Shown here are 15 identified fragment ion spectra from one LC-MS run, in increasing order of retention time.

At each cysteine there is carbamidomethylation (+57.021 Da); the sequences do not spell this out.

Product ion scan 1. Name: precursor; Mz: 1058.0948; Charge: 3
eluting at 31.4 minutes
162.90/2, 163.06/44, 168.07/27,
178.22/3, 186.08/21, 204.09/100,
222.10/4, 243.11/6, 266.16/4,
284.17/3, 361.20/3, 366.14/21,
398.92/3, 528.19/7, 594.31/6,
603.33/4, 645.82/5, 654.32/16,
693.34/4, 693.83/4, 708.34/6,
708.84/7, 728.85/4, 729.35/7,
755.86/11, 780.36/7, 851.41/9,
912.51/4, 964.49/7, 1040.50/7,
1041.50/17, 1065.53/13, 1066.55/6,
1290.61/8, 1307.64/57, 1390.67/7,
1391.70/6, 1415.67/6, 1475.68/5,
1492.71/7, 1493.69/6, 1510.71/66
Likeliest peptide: N[+1864.6342]QTLAGEYFHK 90%
Calculated mass: 3171.2648 Da | Matched intensity: 68% | Protein: Protein sel-1 homolog 3 (SEL1L3, Q68CR1) | Precursor neutral mass: 3171.263 Da
Peak labels:
168.07,HexNAc-2H2O oxonium
186.08,HexNAc-H2O oxonium
204.09,HexNAc oxonium
243.11,b2+
266.16,y2-H2O+
284.17,y2+
366.14,HexHexNAc oxonium
528.19,Hex2HexNAc oxonium
594.31,y4+
654.32,Y0++
755.86,Y1++
780.36,y6+
851.41,y7+
964.49,y8+
1065.53,y9+
1307.64,Y0+
1510.71,Y1+

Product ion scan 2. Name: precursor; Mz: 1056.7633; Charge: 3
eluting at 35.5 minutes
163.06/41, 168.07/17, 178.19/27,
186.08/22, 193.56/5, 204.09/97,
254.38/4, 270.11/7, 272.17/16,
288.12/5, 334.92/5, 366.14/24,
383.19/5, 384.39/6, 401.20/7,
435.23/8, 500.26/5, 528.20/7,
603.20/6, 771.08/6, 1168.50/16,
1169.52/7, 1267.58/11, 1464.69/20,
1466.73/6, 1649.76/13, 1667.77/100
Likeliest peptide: EASIVGEN[+1702.5813]ETYPR as its M+1 isotope 90%
Calculated mass: 3166.2706 Da | Matched intensity: 68% | Protein: Protein sel-1 homolog 1 (SEL1L, Q9UBV2) | Precursor neutral mass: 3167.268 Da (M+1 peak)
Peak labels:
168.07,HexNAc-2H2O oxonium
186.08,HexNAc-H2O oxonium
204.09,HexNAc oxonium
270.11,b3-H2O+
272.17,y2+
288.12,b3+
366.14,HexHexNAc oxonium
383.19,b4-H2O+
401.20,b4+
435.23,y3+
500.26,b5+
1464.69,Y0+
1667.77,Y1+

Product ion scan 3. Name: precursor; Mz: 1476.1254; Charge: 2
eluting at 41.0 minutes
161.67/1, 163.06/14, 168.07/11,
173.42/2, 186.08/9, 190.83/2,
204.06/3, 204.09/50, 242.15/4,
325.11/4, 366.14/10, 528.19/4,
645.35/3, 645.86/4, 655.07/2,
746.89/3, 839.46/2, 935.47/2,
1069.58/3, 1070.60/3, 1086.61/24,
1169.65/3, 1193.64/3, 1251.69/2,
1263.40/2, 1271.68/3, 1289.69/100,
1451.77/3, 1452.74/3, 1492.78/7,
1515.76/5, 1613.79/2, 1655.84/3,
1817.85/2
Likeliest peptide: LQLQLN[+1864.6342]ETK 90%
Calculated mass: 2950.2422 Da | Matched intensity: 78% | Protein: Inactive phospholipase D5 (PLD5, Q8N7P1) | Precursor neutral mass: 2950.236 Da
Peak labels:
168.07,HexNAc-2H2O oxonium
186.08,HexNAc-H2O oxonium
204.09,HexNAc oxonium
242.15,b2+
366.14,HexHexNAc oxonium
528.19,Hex2HexNAc oxonium
645.35,Y1++
645.86,Y1++ isotope
746.89,Y2++
839.46,b7+
1086.61,Y0+
1289.69,Y1+
1492.78,Y2+

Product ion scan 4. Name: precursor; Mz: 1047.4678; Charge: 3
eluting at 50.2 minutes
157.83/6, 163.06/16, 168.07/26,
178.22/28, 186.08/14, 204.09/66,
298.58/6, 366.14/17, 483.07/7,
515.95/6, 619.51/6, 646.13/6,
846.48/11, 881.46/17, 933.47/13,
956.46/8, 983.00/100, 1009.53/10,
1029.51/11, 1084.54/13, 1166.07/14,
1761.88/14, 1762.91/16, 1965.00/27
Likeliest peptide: VPLQSAHLYYN[+1378.4757]VTEK 90%
Calculated mass: 3139.3854 Da | Matched intensity: 71% | Protein: Prolyl 3-hydroxylase 1 (P3H1, Q32P28) | Precursor neutral mass: 3139.382 Da
Peak labels:
168.07,HexNAc-2H2O oxonium
186.08,HexNAc-H2O oxonium
204.09,HexNAc oxonium
366.14,HexHexNAc oxonium
846.48,b8+
881.46,Y0++
983.00,Y1++
1009.53,b9+
1029.51,y8+
1084.54,Y2++
1761.88,Y0+
1965.00,Y1+

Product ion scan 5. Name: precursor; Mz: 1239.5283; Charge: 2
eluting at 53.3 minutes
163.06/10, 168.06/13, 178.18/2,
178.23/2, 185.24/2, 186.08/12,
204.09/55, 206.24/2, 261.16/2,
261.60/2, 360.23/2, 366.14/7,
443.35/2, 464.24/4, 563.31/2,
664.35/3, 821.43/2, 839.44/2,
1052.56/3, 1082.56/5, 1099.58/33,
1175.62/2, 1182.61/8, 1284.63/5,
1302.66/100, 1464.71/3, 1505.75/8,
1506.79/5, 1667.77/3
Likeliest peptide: SYAGFLTVN[+1378.4757]K 90%
Calculated mass: 2477.0466 Da | Matched intensity: 80% | Protein: Probable serine carboxypeptidase CPVL (CPVL, Q9H3G5) | Precursor neutral mass: 2477.042 Da
Peak labels:
168.06,HexNAc-2H2O oxonium
186.08,HexNAc-H2O oxonium
204.09,HexNAc oxonium
261.16,y2+
360.23,y3+
366.14,HexHexNAc oxonium
821.43,b8-H2O+
839.44,b8+
1099.58,Y0+
1302.66,Y1+
1505.75,Y2+
1667.77,Y3+

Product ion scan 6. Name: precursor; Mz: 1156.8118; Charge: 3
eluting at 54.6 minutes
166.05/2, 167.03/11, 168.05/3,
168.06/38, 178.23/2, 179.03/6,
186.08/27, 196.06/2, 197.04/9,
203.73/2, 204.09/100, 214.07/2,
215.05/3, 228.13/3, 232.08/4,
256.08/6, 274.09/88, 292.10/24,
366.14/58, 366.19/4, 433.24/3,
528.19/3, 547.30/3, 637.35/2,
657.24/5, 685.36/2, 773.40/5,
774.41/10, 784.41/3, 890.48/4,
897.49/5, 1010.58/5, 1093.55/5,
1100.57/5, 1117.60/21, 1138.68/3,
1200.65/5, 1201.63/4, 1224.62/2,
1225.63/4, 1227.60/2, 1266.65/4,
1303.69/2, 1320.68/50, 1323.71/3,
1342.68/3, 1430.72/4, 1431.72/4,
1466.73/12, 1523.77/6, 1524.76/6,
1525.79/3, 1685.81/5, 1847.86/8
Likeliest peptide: VQPFN[+2350.8304]VTQGK 90%
Calculated mass: 3467.4231 Da | Matched intensity: 77% | Protein: Lysosome-associated membrane glycoprotein 2 (LAMP2, P13473) | Precursor neutral mass: 3467.414 Da
Peak labels:
168.06,HexNAc-2H2O oxonium
186.08,HexNAc-H2O oxonium
204.09,HexNAc oxonium
228.13,b2+
274.09,NeuAc-H2O oxonium
292.10,NeuAc oxonium
366.14,HexHexNAc oxonium
433.24,y4+
528.19,Hex2HexNAc oxonium
657.24,HexHexNAcNeuAc oxonium
685.36,b6+
890.48,y8+
1117.60,Y0+
1320.68,Y1+
1466.73,Y1+Fuc+
1523.77,Y2+
1524.76,Y2+ isotope
1685.81,Y3+
1847.86,Y4+

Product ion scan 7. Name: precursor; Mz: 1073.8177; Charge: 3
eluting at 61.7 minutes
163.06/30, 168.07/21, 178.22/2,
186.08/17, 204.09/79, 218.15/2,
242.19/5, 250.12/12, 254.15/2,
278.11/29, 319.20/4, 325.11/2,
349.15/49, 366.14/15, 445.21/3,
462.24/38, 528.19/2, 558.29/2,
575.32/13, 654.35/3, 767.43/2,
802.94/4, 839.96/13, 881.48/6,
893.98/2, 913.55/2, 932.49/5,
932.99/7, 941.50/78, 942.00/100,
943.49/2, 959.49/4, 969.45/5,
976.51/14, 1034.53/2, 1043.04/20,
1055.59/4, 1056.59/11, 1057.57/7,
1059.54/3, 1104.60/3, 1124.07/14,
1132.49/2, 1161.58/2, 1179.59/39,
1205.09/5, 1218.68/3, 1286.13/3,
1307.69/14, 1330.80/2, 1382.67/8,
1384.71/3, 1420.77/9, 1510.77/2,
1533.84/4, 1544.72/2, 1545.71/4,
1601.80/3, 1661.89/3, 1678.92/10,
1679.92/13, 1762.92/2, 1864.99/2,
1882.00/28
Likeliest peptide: NYAIIKPIGFN[+1540.5285]ETAK 90%
Calculated mass: 3218.4375 Da | Matched intensity: 74% | Protein: Integrin beta-8 (ITGB8, P26012) | Precursor neutral mass: 3218.431 Da
Peak labels:
168.07,HexNAc-2H2O oxonium
186.08,HexNAc-H2O oxonium
204.09,HexNAc oxonium
218.15,y2+
242.19,int(IK)
250.12,a2+
278.11,b2+
319.20,y3+
349.15,b3+
366.14,HexHexNAc oxonium
445.21,b4-NH3+
462.24,b4+
528.19,Hex2HexNAc oxonium
558.29,b5-NH3+
575.32,b5+
839.96,Y0++
913.55,b8+
941.50,Y1++
942.00,Y1++ isotope
959.49,y9-NH3+
976.51,y9+
1043.04,Y2++
1104.60,y10+
1124.07,Y3++
1205.09,Y4++
1286.13,Y5++
1678.92,Y0+
1679.92,Y0+ isotope
1882.00,Y1+

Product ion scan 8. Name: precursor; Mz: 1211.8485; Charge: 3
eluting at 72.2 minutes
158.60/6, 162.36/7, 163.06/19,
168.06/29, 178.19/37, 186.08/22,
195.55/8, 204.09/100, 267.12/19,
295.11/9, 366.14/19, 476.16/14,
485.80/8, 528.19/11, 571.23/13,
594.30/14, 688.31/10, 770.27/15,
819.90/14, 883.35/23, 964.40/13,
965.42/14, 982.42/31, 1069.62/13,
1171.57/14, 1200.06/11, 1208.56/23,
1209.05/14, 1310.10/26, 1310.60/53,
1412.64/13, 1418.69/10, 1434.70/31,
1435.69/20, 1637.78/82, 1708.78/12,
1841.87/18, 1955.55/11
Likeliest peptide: MYSEGSDIVPQSN[+1216.4229]ETALHYFK as its M+1 isotope 90%
Calculated mass: 3631.5281 Da | Matched intensity: 54% | Protein: Protein sel-1 homolog 1 (SEL1L, Q9UBV2) | Precursor neutral mass: 3632.524 Da (M+1 peak)
Peak labels:
168.06,HexNAc-2H2O oxonium
186.08,HexNAc-H2O oxonium
204.09,HexNAc oxonium
267.12,a2+
295.11,b2+
366.14,HexHexNAc oxonium
528.19,Hex2HexNAc oxonium
594.30,y4+
770.27,b7+
883.35,b8+
964.40,b9-H2O+
982.42,b9+
1208.56,Y0++
1310.10,Y1++
1310.60,Y1++ isotope
1434.70,y12+

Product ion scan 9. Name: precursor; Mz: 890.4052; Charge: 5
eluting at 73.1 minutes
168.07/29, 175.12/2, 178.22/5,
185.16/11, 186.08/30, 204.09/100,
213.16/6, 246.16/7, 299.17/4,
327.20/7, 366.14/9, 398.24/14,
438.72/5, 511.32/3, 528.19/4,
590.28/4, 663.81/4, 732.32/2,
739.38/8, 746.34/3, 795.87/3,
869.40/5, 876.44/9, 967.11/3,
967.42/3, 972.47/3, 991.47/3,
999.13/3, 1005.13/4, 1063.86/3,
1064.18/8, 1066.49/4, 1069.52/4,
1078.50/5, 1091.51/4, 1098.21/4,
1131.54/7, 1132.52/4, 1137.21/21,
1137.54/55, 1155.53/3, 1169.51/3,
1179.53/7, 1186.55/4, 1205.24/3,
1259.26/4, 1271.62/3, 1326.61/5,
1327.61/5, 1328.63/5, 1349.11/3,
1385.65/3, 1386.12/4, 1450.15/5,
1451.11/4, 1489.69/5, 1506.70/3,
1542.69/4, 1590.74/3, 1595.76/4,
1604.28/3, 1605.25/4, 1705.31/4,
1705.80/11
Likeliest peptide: VLNAIEDNGLKNSTFTYFTSDHGGHLEAR carrying about 1241 Da of N-glycan of unsettled composition 90%
Precursor neutral mass: 4446.990 Da
Peak labels:
168.07,HexNAc-2H2O oxonium
175.12,y1+
185.16,a2+
186.08,HexNAc-H2O oxonium
204.09,HexNAc oxonium
213.16,b2+
246.16,y2+
299.17,int(LNA)
327.20,b3+
366.14,HexHexNAc oxonium
398.24,b4+
438.72,y8++
511.32,b5+
528.19,Hex2HexNAc oxonium
590.28,y11++
663.81,y12++
739.38,y7+
795.87,y14++
869.40,y15++
876.44,y8+
991.47,y9+
1069.52,Y0+++
1078.50,y10+
1137.21,Y1+++
1137.54,Y1+++ isotope
1179.53,y11+
1326.61,y12+
1327.61,y12+ isotope
1489.69,y13+
1590.74,y14+
1705.31,Y1++
1705.80,Y1++ isotope

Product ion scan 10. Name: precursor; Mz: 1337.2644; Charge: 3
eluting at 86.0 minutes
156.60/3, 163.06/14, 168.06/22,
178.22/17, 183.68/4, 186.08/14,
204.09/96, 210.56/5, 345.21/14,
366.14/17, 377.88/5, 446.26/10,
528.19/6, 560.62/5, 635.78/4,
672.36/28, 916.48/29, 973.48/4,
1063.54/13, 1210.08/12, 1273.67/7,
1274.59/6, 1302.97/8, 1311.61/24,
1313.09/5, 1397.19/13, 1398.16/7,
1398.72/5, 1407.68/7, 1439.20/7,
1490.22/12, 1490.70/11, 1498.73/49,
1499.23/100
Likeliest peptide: VFKPPSSTEALN[+1216.4229]DSQEFPFPETPTK 90%
Calculated mass: 4008.7774 Da | Matched intensity: 73% | Protein: Membralin (TMEM259, Q4ZIN3) | Precursor neutral mass: 4008.771 Da
Peak labels:
168.06,HexNAc-2H2O oxonium
186.08,HexNAc-H2O oxonium
204.09,HexNAc oxonium
345.21,y3+
366.14,HexHexNAc oxonium
446.26,y4+
528.19,Hex2HexNAc oxonium
672.36,y6+
916.48,y8+
1063.54,y9+
1210.08,y22++
1397.19,Y0++
1407.68,y12+
1498.73,Y1++
1499.23,Y1++ isotope

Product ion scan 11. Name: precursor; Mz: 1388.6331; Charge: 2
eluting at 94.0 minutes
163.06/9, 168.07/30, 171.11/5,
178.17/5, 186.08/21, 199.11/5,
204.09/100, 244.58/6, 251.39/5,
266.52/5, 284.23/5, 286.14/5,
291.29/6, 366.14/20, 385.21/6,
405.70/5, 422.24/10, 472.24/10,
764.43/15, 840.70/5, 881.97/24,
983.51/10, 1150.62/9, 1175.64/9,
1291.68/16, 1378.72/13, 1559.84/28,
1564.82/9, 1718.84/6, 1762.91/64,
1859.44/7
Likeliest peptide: TPSVSPN[+1216.4229]ITQLFQK 90%
Calculated mass: 2775.2584 Da | Matched intensity: 76% | Protein: Retinal-specific phospholipid-transporting ATPase ABCA4 (ABCA4, P78363) | Precursor neutral mass: 2775.252 Da
Peak labels:
168.07,HexNAc-2H2O oxonium
171.11,a2+
186.08,HexNAc-H2O oxonium
199.11,b2+
204.09,HexNAc oxonium
286.14,b3+
366.14,HexHexNAc oxonium
385.21,b4+
422.24,y3+
472.24,b5+
764.43,y6+
881.97,Y1++
983.51,Y2++
1175.64,y10+
1559.84,Y0+
1762.91,Y1+

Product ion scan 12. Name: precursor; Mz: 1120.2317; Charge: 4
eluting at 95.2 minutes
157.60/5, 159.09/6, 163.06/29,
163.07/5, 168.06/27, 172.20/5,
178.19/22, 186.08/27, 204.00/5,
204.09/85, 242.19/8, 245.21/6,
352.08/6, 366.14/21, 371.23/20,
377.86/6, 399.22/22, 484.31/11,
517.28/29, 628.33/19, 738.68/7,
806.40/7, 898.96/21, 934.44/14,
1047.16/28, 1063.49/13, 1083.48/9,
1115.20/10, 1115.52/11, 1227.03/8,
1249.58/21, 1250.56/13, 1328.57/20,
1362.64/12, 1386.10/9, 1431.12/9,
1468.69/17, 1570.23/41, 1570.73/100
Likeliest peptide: LKELPGVCN[+1540.5285]ETMMALWEECKPCLK as its M+1 isotope 90%
Calculated mass: 4475.9060 Da | Matched intensity: 68% | Protein: Clusterin (CLU, P10909) | Precursor neutral mass: 4476.898 Da (M+1 peak)
Peak labels:
159.09,imm W
168.06,HexNAc-2H2O oxonium
186.08,HexNAc-H2O oxonium
204.09,HexNAc oxonium
242.19,b2+
366.14,HexHexNAc oxonium
371.23,b3+
484.31,b4+
517.28,y4+
934.44,y7+
1047.16,Y1+++
1063.49,y8+
1227.03,y20++
1249.58,y9+
1250.56,b21-NH3++
1362.64,y10+
1468.69,Y0++
1570.23,Y1++
1570.73,Y1++ isotope

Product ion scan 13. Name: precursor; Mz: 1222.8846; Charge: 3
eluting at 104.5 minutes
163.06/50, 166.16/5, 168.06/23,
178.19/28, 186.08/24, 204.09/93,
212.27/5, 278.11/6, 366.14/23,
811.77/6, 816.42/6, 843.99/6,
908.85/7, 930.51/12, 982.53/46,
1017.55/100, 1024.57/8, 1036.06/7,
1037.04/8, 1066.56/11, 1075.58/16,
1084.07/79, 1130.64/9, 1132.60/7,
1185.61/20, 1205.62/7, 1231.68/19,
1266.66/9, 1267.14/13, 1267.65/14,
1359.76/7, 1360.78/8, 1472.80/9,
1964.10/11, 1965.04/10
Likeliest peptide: N[+1702.5813]YTLLQTIPPFERPFK 90%
Calculated mass: 3665.6381 Da | Matched intensity: 69% | Protein: Protein sel-1 homolog 3 (SEL1L3, Q68CR1) | Precursor neutral mass: 3665.632 Da
Peak labels:
168.06,HexNAc-2H2O oxonium
186.08,HexNAc-H2O oxonium
204.09,HexNAc oxonium
278.11,b2+
366.14,HexHexNAc oxonium
816.42,b7-H2O+
843.99,y14++
930.51,b8-NH3+
982.53,Y0++
1017.55,y8+
1084.07,Y1++
1130.64,y9+
1185.61,Y2++
1231.68,y10+
1266.66,Y3++
1359.76,y11+
1472.80,y12+

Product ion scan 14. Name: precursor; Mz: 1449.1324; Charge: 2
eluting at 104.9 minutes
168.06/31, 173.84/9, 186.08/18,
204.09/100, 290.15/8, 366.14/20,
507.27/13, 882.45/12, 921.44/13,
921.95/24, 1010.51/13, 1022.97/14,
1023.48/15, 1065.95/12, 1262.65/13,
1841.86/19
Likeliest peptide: TPMTN[+1054.3700]SSIQFLDNAFR as its M+1 isotope 90%
Calculated mass: 2895.2478 Da | Matched intensity: 83% | Protein: N-acetylglucosamine-6-sulfatase (GNS, P15586) | Precursor neutral mass: 2896.250 Da (M+1 peak)
Peak labels:
168.06,HexNAc-2H2O oxonium
186.08,HexNAc-H2O oxonium
204.09,HexNAc oxonium
366.14,HexHexNAc oxonium
507.27,y4+
882.45,y7+
921.44,Y0++
921.95,Y0++ isotope
1010.51,y8+
1022.97,Y1++
1841.86,Y0+

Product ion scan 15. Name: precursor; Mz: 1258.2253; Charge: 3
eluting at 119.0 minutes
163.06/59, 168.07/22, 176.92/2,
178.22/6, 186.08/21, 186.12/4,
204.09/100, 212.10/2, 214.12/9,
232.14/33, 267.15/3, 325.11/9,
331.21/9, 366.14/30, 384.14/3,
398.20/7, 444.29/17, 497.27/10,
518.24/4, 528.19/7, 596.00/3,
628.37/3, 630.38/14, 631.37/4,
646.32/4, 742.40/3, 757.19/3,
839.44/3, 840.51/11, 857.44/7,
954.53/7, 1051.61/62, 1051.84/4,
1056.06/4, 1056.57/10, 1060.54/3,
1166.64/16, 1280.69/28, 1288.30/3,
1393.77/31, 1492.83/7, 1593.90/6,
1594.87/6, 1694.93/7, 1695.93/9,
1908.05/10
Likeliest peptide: N[+1864.6342]VTTVLNDPNPIWLVGR 90%
Calculated mass: 3771.6607 Da | Matched intensity: 82% | Protein: Transmembrane protein 231 (TMEM231, Q9H6L2) | Precursor neutral mass: 3771.654 Da
Peak labels:
168.07,HexNAc-2H2O oxonium
186.08,HexNAc-H2O oxonium
186.12,a2+
204.09,HexNAc oxonium
212.10,int(PN)
214.12,b2+
232.14,y2+
331.21,y3+
366.14,HexHexNAc oxonium
398.20,b4-H2O+
444.29,y4+
497.27,b5-H2O+
528.19,Hex2HexNAc oxonium
628.37,b6+
630.38,y5+
742.40,b7+
839.44,y15-NH3++
840.51,y7+
857.44,b8+
954.53,Y0++
1051.61,y9+
1056.06,Y1++
1056.57,Y1++ isotope
1166.64,y10+
1280.69,y11+
1393.77,y12+
1492.83,y13+
1593.90,y14+
1694.93,y15+
1695.93,y15+ isotope
1908.05,Y0+

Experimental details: The biological material was derived from Homo sapiens. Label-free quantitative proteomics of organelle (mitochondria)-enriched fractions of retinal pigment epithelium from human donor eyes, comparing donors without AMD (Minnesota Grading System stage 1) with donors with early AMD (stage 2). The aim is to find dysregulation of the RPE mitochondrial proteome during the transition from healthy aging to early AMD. Sample details: material: retinal pigment epithelium, organelle-enriched fraction; clinical group: early AMD (Minnesota Grading System stage 2). The protease here was trypsin. Analysis was carried out on Orbitrap Fusion Lumos.